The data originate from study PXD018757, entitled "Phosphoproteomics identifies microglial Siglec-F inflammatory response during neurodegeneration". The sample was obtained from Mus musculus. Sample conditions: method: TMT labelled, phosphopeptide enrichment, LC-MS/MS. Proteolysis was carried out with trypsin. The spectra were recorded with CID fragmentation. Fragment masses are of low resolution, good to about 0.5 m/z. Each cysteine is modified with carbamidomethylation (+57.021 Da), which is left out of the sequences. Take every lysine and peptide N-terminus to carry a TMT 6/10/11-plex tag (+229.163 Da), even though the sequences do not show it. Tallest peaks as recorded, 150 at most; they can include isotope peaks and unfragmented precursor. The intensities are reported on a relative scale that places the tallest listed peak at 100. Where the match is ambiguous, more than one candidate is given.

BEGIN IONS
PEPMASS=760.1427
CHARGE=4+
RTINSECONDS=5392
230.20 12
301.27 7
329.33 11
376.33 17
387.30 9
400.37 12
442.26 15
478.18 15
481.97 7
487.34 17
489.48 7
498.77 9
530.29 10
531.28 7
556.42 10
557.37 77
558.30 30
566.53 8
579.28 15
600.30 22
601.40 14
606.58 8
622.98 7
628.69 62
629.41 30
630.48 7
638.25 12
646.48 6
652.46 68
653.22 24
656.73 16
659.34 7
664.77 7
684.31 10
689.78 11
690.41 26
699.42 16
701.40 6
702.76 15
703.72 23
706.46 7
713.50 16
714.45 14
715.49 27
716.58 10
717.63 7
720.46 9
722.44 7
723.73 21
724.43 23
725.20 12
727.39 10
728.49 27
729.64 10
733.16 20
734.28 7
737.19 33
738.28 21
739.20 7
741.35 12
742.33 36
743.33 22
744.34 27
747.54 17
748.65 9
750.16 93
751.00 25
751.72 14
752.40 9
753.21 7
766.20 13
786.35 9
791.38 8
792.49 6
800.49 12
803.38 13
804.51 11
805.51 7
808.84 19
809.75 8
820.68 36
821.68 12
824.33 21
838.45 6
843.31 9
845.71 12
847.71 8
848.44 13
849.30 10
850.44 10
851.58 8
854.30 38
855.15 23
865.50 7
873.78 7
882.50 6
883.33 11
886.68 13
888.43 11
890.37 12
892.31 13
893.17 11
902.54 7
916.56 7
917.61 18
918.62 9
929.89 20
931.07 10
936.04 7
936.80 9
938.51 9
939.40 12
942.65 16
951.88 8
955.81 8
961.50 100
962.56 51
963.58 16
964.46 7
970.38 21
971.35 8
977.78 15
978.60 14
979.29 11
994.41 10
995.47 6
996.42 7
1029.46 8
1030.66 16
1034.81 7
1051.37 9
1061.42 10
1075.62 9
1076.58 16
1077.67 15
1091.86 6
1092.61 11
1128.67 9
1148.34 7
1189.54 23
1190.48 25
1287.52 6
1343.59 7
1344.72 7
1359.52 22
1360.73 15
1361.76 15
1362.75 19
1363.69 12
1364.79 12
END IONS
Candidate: KADPQEAINCLNAAIDIYTDMGR
Confidence: good
Modified residues: only the fixed ones
Molecular formula: C124[13C]8H215N33[15N]2O42S2
Calculated monoisotopic mass: 3036.5414 Da
Share of listed intensity explained: 8%
Bonds covered: 8 of 22
Protein: Beta-soluble NSF attachment protein (Napb, P28663)
Protein's organism: Mus musculus
Labelled peaks: 742.33 y6, 1190.48 y21 2+, 743.33 y6 iso1, 970.38 y8, 942.65 b13 2+, 713.50 b9 2+, 478.18 y4, 579.28 y5, 387.30 b3 2+, 971.35 y8 iso1, 1034.81 b15 2+, 838.45 y7-NH3